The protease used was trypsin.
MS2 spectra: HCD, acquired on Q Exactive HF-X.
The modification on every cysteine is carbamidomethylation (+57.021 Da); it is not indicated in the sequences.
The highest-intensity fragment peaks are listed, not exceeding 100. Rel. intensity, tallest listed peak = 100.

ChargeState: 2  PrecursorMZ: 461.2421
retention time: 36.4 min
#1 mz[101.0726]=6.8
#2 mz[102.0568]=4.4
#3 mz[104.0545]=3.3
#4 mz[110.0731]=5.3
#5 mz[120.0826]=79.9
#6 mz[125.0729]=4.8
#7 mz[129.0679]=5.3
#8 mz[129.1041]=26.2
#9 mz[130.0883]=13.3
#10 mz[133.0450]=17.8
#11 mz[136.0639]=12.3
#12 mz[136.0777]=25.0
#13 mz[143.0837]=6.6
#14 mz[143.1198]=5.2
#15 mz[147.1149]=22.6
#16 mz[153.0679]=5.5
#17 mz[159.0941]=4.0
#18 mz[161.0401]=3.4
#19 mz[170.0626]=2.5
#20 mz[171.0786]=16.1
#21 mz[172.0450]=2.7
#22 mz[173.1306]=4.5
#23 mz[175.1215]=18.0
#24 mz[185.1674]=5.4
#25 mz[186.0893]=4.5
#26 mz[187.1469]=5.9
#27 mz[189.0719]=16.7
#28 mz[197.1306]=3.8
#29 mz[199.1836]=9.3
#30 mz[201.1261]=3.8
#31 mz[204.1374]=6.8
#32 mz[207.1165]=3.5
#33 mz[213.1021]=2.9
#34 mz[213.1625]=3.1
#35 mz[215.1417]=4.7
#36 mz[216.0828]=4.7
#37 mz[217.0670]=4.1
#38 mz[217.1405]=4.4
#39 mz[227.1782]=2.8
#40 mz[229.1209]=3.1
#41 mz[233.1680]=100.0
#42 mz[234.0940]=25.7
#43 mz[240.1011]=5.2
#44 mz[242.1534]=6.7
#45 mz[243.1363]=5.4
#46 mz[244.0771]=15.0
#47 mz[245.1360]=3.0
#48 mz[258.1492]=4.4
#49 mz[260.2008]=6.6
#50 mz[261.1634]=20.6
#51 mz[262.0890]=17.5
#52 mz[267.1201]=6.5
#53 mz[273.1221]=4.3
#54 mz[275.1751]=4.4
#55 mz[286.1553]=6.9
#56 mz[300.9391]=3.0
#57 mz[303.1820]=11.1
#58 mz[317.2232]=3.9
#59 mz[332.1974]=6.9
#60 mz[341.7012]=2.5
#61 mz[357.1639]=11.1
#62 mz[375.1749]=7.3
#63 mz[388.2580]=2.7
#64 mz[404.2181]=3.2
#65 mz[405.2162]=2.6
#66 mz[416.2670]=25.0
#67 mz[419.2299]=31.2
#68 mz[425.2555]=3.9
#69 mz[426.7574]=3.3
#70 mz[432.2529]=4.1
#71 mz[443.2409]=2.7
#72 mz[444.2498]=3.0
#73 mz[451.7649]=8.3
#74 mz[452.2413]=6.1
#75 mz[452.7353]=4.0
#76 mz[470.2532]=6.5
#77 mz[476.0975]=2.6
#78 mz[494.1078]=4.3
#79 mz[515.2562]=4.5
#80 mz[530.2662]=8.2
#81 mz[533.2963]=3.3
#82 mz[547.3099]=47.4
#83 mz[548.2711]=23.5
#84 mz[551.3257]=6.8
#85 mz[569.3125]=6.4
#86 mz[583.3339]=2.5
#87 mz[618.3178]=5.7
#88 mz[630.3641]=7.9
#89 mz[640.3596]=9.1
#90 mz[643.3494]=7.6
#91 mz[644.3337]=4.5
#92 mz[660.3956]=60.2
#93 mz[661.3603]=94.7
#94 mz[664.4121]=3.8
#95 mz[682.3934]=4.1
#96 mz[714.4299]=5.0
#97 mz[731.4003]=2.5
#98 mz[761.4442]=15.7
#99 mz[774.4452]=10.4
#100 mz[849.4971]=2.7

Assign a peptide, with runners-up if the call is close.
CTLMIQR (0.99)

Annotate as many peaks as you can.
- 101.0726: imm(Q)
- 104.0545: imm(M)
- 133.0450: a(1)
- 175.1215: y(1)
- 234.0940: a(2)
- 244.0771: b(2)-H2O
- 262.0890: b(2)
- 286.1553: y(2)-NH3
- 303.1820: y(2)
- 357.1639: b(3)-H2O
- 375.1749: b(3)
- 416.2670: y(3)
- 452.2413: p-H2O++
- 547.3099: y(4)
- 660.3956: y(5)
- 761.4442: y(6)
Another precursor seems to contribute: FIIESGQK (2+, m/z 461.26): y(1) 147.1149, b(2) 261.1634, y(2) 275.1751, y(3) 332.1974, y(4) 419.2299, y(5) 548.2711, y(6) 661.3603, y(7) 774.4452